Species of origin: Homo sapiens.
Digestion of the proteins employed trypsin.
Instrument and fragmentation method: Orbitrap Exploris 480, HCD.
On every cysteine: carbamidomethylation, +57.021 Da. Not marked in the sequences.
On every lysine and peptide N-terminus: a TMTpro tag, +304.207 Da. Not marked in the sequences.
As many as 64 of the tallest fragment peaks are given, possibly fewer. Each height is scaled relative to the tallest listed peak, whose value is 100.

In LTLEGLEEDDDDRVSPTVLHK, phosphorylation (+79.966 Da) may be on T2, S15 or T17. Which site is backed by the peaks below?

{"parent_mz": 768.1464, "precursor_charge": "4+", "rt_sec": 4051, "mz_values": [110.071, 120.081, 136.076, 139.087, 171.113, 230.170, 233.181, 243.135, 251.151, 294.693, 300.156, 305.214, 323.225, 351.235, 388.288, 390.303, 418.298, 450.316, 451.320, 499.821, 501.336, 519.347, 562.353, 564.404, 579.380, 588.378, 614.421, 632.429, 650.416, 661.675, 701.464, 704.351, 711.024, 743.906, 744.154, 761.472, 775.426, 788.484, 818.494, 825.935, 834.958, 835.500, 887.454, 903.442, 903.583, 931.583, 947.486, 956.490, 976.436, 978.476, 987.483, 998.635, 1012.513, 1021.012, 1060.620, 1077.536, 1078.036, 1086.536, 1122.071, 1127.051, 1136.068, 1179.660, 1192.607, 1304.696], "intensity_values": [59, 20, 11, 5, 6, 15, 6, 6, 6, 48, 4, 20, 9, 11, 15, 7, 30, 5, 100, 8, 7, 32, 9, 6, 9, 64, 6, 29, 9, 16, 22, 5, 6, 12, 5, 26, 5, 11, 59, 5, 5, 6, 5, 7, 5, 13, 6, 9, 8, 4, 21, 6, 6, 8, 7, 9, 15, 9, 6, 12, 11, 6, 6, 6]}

The modification is on S15: LTLEGLEEDDDDRVS[Phospho]PTVLHK. There is a fit between y6++ at 499.821 and y6+ at 998.635 and S15, and none between y6++ at 499.821 and y6+ at 998.635 and T17. The ions b2+ at 519.347, b3+ at 632.429 and b5+ at 818.494 fit S15 and not T2.

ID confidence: 99%
Fragment assignments:
- y1+, 451.320
- y2+, 588.378
- b5+, 818.494
- imm. H, 110.071
- y2++, 294.693
- b2+, 519.347
- b1+, 418.298
- b3+, 632.429
- b4+, 761.472
- y3+, 701.464
- b15-H3PO4++, 987.483
- intact tag, 305.214
- b6+, 931.583
- y3++, 351.235
- b18-H3PO4++, 1136.068
- y14-H3PO4++, 956.490
- b17-H3PO4++, 1086.536
- y15-H3PO4++, 1021.012
- y6++, 499.821
- b13++, 903.442
- b2-H2O+, 501.336
- a1+, 390.303
- b7+, 1060.620
- y6+, 998.635
- b3-H2O+, 614.421
- int. LE, 243.135
- int. GL, 171.113
- int. LH, 251.151
- b19-H3PO4++, 1192.607
- b9+, 1304.696
- y11++, 825.935
- a6+, 903.583
- int. LEG, 300.156